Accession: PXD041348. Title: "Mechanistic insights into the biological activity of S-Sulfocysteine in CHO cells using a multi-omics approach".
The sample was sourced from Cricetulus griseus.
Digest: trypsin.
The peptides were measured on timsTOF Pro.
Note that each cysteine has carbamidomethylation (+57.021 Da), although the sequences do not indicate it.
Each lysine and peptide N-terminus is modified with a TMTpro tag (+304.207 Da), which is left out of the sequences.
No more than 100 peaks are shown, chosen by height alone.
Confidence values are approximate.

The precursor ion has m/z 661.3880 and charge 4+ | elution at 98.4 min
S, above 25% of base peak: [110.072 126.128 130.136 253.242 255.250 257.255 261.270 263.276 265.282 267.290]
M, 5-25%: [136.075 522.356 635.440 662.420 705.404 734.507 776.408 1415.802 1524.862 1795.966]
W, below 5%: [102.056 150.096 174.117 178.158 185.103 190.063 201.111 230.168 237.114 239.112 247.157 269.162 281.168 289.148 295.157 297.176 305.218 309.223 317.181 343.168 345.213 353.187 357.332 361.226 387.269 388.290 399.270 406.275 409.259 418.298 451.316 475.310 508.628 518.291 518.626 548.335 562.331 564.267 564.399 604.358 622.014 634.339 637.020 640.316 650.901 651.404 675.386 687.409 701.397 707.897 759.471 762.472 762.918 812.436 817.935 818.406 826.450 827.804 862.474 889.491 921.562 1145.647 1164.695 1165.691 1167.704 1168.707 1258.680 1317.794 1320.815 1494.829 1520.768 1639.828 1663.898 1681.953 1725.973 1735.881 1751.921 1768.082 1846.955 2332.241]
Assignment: LGETYKDHENIVIAK
Posterior probability: 0.90
Mods: only the fixed ones | Elemental formula: C101[13C]21H199N23[15N]6O34 | Theoretical neutral mass: 2641.5261 Da | Bonds covered: 12 of 14 | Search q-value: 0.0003 | Measured neutral mass: 2641.523 Da | Order not shown by the fragments: Y5-K6, E9-N10
Peaks accounted for: 130.136 = reporter ion, 126.128 = reporter ion, 110.072 = H immonium, 1415.802 = b7, 1795.966 = b10, 136.075 = Y immonium, 635.440 = y3, 734.507 = y4, 522.356 = y2, 705.404 = b4, 451.316 = y1, 604.358 = b3, 475.310 = b2, 102.056 = E immonium, 418.298 = b1, 518.291 = b8+++, 687.409 = b4-H2O, 650.901 = b6++, 1663.898 = b9-H2O, 637.020 = b11+++, 518.626 = b8+++ iso1